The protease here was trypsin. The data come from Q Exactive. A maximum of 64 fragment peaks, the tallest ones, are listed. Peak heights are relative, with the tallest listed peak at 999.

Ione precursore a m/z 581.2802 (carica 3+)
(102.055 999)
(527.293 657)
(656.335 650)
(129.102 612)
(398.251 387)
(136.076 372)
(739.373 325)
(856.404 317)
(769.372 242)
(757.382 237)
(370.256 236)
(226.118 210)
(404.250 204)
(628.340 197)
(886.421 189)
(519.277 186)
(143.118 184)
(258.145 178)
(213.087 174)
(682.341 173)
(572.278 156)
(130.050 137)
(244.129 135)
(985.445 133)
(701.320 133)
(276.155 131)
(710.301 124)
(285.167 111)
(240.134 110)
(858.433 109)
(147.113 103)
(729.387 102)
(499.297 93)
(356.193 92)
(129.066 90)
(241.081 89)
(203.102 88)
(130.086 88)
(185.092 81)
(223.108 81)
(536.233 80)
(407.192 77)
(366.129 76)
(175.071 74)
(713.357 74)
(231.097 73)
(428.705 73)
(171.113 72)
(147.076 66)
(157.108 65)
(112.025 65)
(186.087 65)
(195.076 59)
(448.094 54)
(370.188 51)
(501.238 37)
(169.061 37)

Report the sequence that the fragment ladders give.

Precursor at m/z 581.2802 and 3+, hence neutral mass 1740.819 Da.

Take water plus a proton (19.018) as the start and read the y series from the C-terminus:
y1 147.113: +128.095 = K
y2 276.155: +129.042 = E
y3 404.250: +128.095 = K
y4 519.277: +115.027 = D
y5 682.341: +163.064 = Y
y6 769.372: +87.031 = S
y7 856.404: +87.032 = S
y8 985.445: +129.041 = E
How far from the last y ion to MH+? 756.38 = a stretch of undetermined residues

Reading from the N-terminal end, the b series starts at a proton (1.007):
b2 285.167: +284.160 = maybe Q + R; order not shown
b3 398.251: +113.084 = L/I
b4 527.293: +129.042 = E
b5 656.335: +129.042 = E
b6 757.382: +101.047 = T
b7 886.421: +129.039 = E

Putting the steps together: <gap 284.160>LEETESSYDKEK. This is not a full sequence. L = Leu or Ile.

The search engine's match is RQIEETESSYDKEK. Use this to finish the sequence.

RQ weighs 284.160, for the gap of 284.160.
Calculated mass 1740.817 Da; observed 1740.819 Da.

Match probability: 99%
Ions assigned:
- imm(E), 102.055
- b4, 527.293
- b5, 656.335
- y1-H2O, 129.102
- b3, 398.251
- imm(Y), 136.076
- b6-H2O, 739.373
- y7, 856.404
- y6, 769.372
- b6, 757.382
- a3, 370.256
- y3, 404.250
- a5, 628.340
- b7, 886.421
- y4, 519.277
- y2-H2O, 258.145
- int. ET-H2O, 213.087
- y5, 682.341
- int. DK, 244.129
- y8, 985.445
- y2, 276.155
- b2, 285.167
- a7, 858.433
- y1, 147.113
- a6, 729.387
- a4, 499.297
- int. ET-CO, 203.102
- y1-NH3, 130.086
- int. YDKE, 536.233
- int. YDK, 407.192
- int. SYD, 366.129
- int. SS, 175.071
- int. ET, 231.097
- y7++, 428.705
- int. SS-CO, 147.076
- b6-H2O++, 370.188